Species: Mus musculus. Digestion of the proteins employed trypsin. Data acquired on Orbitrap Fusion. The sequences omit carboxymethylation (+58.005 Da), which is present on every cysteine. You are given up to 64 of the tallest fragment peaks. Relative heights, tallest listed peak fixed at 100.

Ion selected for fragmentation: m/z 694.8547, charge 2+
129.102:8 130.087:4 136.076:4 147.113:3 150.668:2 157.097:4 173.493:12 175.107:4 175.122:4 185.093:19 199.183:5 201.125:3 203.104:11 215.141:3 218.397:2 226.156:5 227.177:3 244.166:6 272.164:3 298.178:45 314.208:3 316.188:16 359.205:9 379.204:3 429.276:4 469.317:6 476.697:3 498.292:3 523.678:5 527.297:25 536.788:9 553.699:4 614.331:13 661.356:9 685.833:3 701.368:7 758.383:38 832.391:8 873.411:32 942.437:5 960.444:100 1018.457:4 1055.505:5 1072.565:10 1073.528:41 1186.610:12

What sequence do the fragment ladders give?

Neutral mass 1387.695 Da (precursor m/z 694.8547, 2+).

y-ion series, C-terminus onward, starting at 19.018 (water plus a proton):
y1 175.122: +156.104 = R
y3 359.205: +184.083 = a gap, perhaps P + S
y5 527.297: +168.092 = a gap, perhaps A + P
y6 614.331: +87.034 = S
y7 701.368: +87.037 = S
y8 758.383: +57.015 = G
y9 873.411: +115.028 = D
y10 960.444: +87.033 = S
y11 1073.528: +113.084 = L/I
y12 1186.610: +113.082 = L/I
Last y ion to whole peptide (MH+): 202.09 = a gap, perhaps A + M, or T + T

b series, read from the N-terminus, starting from a proton (1.007):
b2 203.104: +202.097 = a gap, perhaps A + M, or T + T
b3 316.188: +113.084 = L/I
b4 429.276: +113.088 = L/I

Combined: [202.097 Da]LLSDGSS[168.092 Da][184.083 Da]R. These steps give only the mass of each gap. Mass does not tell L from I, so L stands for either.

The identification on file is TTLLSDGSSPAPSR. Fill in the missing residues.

202.097: TT, 202.095 by calculation
168.092: PA, 168.090 by calculation
184.083: PS, 184.085 by calculation
Total: 1387.694 Da calculated, 1387.695 Da from the precursor.

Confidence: firm, 99%
Explained peaks:
- 960.44: y10
- 298.18: b3-18
- 1073.53: y11
- 758.38: y8
- 873.41: y9
- 527.30: y5
- 185.09: b2-18
- 316.19: b3
- 614.33: y6
- 1186.61: y12
- 203.10: b2
- 359.21: y3
- 701.37: y7
- 199.18: internal LL-28
- 942.44: y10-18
- 175.11: a2
- 175.12: y1
- 429.28: b4
- 215.14: internal TL
- 227.18: internal LL
- 498.29: b5-18
- 201.13: internal LS
- 314.21: internal LLS